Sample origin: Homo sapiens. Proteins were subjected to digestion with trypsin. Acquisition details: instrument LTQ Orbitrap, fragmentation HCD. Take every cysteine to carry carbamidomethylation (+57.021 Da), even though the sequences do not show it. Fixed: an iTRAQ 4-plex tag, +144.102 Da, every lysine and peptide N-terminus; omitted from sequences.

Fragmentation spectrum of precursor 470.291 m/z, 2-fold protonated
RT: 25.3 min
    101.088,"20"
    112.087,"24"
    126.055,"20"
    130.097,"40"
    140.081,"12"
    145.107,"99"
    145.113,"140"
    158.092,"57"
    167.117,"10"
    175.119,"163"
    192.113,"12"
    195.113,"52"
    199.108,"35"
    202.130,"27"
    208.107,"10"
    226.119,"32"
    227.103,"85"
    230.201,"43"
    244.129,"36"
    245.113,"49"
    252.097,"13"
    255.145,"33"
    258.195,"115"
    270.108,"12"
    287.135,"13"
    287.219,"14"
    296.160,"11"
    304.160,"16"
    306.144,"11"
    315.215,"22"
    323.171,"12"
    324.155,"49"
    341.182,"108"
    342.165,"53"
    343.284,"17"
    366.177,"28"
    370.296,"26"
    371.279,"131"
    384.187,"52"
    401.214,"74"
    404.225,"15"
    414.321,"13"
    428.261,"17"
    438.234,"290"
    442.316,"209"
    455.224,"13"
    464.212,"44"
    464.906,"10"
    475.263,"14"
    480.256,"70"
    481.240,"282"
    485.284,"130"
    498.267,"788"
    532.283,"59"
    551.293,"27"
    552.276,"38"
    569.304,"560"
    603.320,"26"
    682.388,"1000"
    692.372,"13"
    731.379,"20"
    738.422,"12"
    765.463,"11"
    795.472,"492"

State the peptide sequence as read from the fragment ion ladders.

With a charge of 2+, the precursor at m/z 470.291 amounts to 938.567 Da as a neutral molecule.

The y ions, taken from the C-terminus, build up from water plus a proton (19.018):
y1 175.119: +156.101 = R
y2 304.160: +129.041 = E
y3 401.214: +97.054 = P
y4 498.267: +97.053 = P
y5 569.304: +71.037 = A
y6 682.388: +113.084 = L/I
Step from the final y ion to the whole peptide (MH+): 257.19 = L/I with the terminal +144.10

From the N-terminus, the b series, with one proton (1.007) as its origin:
b1 258.195: +257.188 = L/I with the terminal +144.10
b2 371.279: +113.084 = L/I
b3 442.316: +71.037 = A
b? 765.463: +323.147 = a gap consistent with H + W
Beyond the last b ion, up to the whole peptide (MH+, less water): 156.10 = R

Peptide match IIAPPER; calc. mass 938.567 Da. Caveat: nothing in these steps tells L from I.

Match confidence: 0.99
Annotation:
- y1, 175.119
- y2, 304.160
- y3, 401.214
- y4, 498.267
- y5, 569.304
- y6, 682.388
- b1, 258.195
- b2, 371.279
- b3, 442.316
- b6, 765.463
- y1-17, 158.092
- y2-17, 287.135
- y3-17, 384.187
- y4-18, 480.256
- y4-17, 481.240
- y5-18, 551.293
- y5-17, 552.276
- a1, 230.201
- a2, 343.284
- a3, 414.321
- int PP-28, 167.117
- int PP, 195.113
- int PE-28, 199.108
- int PE, 227.103
- int PPE-18, 306.144
- int PPE, 324.155
- Imm-R-17, 112.087